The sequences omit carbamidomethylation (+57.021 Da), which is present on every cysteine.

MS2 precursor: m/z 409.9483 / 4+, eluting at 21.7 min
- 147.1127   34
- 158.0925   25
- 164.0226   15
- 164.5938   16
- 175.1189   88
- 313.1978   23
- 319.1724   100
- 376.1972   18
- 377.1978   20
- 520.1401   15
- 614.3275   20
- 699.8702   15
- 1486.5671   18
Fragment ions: 175.1189: y1 +R | 319.1724: y3 +SG | 313.1978: b3 +RGV | 614.3275: b6 +VSD | 376.1972: b7^2 +H | 158.0925: y1-NH3
Candidate: RGVVSDHCYPFSGR (90%)
Modifications: only the fixed ones | Theoretical neutral mass: 1635.7576 Da | Precursor mass error: +4.0 ppm | Explained intensity: 67% | Cleavages seen: 5 of 13 | Protein's organism: Homo sapiens

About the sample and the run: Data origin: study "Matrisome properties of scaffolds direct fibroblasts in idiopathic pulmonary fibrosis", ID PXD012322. The sample was sourced from Homo sapiens. Recorded for this sample: clinical group: healthy. The enzyme used for digestion was trypsin. MS instrument: Q Exactive | fragmentation: HCD.